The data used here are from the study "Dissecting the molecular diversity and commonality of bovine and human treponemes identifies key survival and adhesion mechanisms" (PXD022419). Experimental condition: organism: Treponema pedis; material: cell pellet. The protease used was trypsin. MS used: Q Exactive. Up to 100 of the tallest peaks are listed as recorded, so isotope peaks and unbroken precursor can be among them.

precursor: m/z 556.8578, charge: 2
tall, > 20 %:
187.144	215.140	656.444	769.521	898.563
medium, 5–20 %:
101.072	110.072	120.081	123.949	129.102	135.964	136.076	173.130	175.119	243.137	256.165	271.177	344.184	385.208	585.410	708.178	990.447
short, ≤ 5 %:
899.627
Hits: {"TLEIAAILIR": "firm, 99%"}
Molecular formula: C51H93N13O14
Intensity explained: 77%
Bond coverage: 5 of 9
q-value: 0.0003
Precursor neutral mass: 1111.701 Da
Peak labels: 175.119 y1 | 187.144 a2 | 215.140 b2 | 256.165 int(IAA) | 271.177 y2-NH3 | 344.184 b3 | 385.208 int(EIAA) | 585.410 y5 | 656.444 y6 | 769.521 y7 | 898.563 y8